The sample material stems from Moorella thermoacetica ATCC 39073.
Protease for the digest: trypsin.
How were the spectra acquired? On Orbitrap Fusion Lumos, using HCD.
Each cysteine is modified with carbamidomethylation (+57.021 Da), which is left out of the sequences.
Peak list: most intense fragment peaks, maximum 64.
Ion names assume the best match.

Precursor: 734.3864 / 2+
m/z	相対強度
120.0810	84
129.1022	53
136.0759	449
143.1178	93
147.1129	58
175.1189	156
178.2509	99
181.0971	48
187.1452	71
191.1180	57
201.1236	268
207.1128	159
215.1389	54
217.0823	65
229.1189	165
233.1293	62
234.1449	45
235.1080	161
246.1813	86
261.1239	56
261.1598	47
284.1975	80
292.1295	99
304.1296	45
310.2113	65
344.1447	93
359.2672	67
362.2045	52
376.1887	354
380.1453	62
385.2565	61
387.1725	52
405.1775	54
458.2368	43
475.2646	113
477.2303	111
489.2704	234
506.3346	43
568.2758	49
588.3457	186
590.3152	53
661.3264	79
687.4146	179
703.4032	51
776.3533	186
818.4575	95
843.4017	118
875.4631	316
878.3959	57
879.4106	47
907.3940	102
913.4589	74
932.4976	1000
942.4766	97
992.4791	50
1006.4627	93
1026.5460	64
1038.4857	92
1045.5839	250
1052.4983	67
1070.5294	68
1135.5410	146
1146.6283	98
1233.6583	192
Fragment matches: 175.1189 y1, 475.2646 y4, 588.3457 y5, 687.4146 y6, 818.4575 y7, 932.4976 y9, 1045.5839 y10, 1146.6283 y11, 1233.6583 y12, 235.1080 b2, 458.2368 y4-NH3, 304.1296 b3-H2O, 405.1775 b4-H2O, 207.1128 a2, 187.1452 int TL-CO, 215.1389 int TL, 284.1975 int VIA, 136.0759 Y immonium
Best hit: YASTLGGMVIAQTR
Reliability: confident, 99%
Modifications: none; Share of listed intensity explained: 44%; Cleavages seen: 9 of 13; Neutral mass: 1466.758 Da; Termini: one end was not made by the enzyme; Order not shown by the fragments: Y1-A2, A11-T13